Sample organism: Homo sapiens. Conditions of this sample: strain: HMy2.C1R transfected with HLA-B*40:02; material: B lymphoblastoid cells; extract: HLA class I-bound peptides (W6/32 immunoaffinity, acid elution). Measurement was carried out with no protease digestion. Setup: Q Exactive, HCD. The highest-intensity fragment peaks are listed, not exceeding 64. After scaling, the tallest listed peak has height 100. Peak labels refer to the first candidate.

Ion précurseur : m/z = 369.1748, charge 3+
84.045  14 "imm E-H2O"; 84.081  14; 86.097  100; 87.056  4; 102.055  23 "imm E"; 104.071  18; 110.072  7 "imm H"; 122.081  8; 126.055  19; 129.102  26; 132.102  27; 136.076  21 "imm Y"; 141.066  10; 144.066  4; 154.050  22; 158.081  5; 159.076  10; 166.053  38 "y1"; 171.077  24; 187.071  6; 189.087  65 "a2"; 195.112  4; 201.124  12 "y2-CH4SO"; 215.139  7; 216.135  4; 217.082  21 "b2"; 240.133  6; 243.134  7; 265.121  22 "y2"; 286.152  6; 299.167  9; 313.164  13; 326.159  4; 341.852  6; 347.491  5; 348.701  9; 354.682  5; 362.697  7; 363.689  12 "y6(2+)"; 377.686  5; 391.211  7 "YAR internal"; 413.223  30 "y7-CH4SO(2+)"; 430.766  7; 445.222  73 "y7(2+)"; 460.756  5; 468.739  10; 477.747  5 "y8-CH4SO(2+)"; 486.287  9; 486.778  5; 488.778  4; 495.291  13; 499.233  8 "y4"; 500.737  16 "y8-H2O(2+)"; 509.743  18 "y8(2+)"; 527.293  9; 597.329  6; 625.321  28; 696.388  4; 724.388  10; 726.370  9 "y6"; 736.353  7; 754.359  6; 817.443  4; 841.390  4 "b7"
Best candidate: SEYARPHVM[+15.9949]
Confidence in the match: high
Alternative assignments: none found
PTMs: oxidation on M9; Molecular formula: C47H72N14O15S; Share of listed intensity explained: 44%; Backbone bonds with an ion: 6 of 8; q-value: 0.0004